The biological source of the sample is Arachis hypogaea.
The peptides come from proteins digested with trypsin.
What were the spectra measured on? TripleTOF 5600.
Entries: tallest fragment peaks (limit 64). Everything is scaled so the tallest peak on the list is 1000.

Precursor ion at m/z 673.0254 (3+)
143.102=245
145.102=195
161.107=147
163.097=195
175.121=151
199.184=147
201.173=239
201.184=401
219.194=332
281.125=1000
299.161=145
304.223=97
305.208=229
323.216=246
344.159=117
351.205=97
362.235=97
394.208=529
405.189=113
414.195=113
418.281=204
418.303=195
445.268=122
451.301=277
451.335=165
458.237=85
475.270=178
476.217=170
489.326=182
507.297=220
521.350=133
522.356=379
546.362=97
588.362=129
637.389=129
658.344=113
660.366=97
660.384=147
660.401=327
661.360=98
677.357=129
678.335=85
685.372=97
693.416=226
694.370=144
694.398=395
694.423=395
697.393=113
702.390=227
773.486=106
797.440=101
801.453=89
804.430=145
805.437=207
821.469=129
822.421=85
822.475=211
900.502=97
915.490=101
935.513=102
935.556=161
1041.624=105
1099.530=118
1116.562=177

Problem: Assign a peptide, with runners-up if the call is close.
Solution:
* (+304.21)-LAGNIQGGSNVNLAAASR (very strong)

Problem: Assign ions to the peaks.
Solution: 175.121: y1; 475.270: y5; 702.390: y7; 801.453: y8; 915.490: y9; 1116.562: y12; 418.303: b1; 489.326: b2; 546.362: b3; 660.401: b4; 773.486: b5; 458.237: y5-NH3; 685.372: y7-NH3; 1099.530: y12-NH3